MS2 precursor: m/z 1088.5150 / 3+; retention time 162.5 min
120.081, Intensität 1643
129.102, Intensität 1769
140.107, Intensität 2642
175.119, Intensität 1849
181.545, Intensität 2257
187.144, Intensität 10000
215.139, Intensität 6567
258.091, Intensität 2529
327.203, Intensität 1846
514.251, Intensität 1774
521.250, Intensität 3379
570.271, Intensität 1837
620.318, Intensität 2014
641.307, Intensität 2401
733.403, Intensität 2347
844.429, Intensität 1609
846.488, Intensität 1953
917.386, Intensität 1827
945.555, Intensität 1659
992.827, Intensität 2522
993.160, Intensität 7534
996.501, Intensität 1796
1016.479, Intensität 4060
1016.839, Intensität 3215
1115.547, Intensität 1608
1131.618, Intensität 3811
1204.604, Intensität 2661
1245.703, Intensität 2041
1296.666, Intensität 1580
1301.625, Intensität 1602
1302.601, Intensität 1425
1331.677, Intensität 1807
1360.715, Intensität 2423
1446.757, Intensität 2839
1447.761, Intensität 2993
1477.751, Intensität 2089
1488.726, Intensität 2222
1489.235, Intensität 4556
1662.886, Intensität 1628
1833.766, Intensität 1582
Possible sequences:
#1 TIFQGIAAK[+57.0215]VGTGEPC[+57.0215]C[+57.0215]DWVGDEGAGHFVK, probability 30%
Explained peaks: 120.08 F immonium | 129.10 y1-H2O | 187.14 a2 | 215.14 b2 | 844.43 y8 | 917.39 y16^2 | 1016.48 y10 | 1115.55 y11 | 1301.63 y12 | 1833.77 y16

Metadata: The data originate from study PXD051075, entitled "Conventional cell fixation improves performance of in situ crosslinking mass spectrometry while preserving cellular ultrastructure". Species listed for the study: Escherichia coli and Homo sapiens. Conditions of this sample: strain: A549; material: cells; treatment: 4% formaldehyde fixation; dose: 1 mM labeling reagent; time: 30 min labeling; medium: Ham's F-12K with 10% FBS. Enzyme: trypsin. Acquisition: HCD on Orbitrap Eclipse.